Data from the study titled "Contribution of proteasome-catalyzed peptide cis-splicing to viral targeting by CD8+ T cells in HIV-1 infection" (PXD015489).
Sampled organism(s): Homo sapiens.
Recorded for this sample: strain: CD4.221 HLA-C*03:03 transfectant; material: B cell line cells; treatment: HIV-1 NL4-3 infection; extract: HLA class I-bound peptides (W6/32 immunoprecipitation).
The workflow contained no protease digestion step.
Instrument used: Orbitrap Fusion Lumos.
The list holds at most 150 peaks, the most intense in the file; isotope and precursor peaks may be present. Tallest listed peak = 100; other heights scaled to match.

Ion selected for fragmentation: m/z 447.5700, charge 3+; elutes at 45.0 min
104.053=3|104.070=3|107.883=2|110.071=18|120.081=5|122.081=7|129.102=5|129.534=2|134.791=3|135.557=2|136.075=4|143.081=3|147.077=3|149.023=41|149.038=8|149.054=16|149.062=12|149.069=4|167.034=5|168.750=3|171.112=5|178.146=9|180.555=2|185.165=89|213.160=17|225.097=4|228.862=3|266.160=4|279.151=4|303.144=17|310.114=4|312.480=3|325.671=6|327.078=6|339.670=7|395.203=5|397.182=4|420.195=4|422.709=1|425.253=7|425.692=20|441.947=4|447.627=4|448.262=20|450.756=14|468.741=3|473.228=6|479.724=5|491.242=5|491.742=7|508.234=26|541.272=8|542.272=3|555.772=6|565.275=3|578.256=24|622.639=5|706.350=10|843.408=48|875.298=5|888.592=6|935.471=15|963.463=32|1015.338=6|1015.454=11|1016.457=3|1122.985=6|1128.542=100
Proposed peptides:
  LVIGDHKSTSHF	99%
Modified residues: none
Chemical formula: C60H93N17O18
Calculated mass: 1339.6884 Da
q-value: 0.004
Protein: Small acidic protein (SMAP, O00193)
Residues: 56-67
Species: Homo sapiens
Order taken from the database: L1-V2, S8-S10, H11-F12
Fragment matches: 110.071 immonium H, 120.081 immonium F, 171.112 int(IG), 185.165 a2, 213.160 b2, 225.097 int(SH), 266.160 int(HK), 303.144 y2, 310.114 int(GDH), 479.724 y8++, 508.234 y9++, 555.772 y10-H2O++, 578.256 y5, 706.350 y6, 843.408 y7, 1015.454 y9, 1016.457 y9 isotope, 1128.542 y10